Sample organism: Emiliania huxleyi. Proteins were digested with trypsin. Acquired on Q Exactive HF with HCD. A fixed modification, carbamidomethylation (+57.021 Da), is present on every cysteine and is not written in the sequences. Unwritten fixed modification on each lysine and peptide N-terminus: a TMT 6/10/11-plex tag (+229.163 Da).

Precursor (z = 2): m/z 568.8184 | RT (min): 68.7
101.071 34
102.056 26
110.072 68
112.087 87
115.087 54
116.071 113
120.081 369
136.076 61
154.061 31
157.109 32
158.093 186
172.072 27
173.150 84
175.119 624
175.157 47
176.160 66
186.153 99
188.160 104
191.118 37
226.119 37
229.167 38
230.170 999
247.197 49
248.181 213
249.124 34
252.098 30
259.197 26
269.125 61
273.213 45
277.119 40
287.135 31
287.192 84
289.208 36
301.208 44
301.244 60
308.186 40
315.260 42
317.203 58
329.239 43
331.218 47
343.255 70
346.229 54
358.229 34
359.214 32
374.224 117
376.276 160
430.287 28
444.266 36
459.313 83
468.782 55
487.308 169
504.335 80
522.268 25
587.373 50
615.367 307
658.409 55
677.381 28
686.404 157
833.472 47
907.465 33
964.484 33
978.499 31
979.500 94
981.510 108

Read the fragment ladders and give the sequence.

The 2+ precursor at m/z 568.8184 corresponds to a neutral mass of 1135.622 Da.

The b series is read from the N-terminus and starts from a proton (1.007):
b1 287.192: +286.185 = G with the terminal +229.16
b2 374.224: +87.032 = S
b3 487.308: +113.084 = L/I
b4 615.367: +128.059 = Q
b5 686.404: +71.037 = A
b6 833.472: +147.068 = F
Last b -> MH+ - H2O (whole peptide): 285.15 = a gap that could be E + R, or V + W

Sequence with mass gaps: GSLQAF[285.15]. Each L may be isoleucine.

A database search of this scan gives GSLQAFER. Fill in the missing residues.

- ER: calculated 285.144, observed 285.15
The whole peptide comes to 1135.619 Da, against 1135.622 measured.

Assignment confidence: secure, 99%
Marked peaks:
imm Q	101.07
imm E	102.06
imm R-17	112.09
imm F	120.08
y1-18	157.11
y1-17	158.09
y1	175.12
intact tag	230.17
a1	259.20
y2-17	287.14
b1	287.19
a2	346.23
b2	374.22
a3	459.31
b3	487.31
y4	522.27
a4	587.37
b4	615.37
a5	658.41
b5	686.40
b6	833.47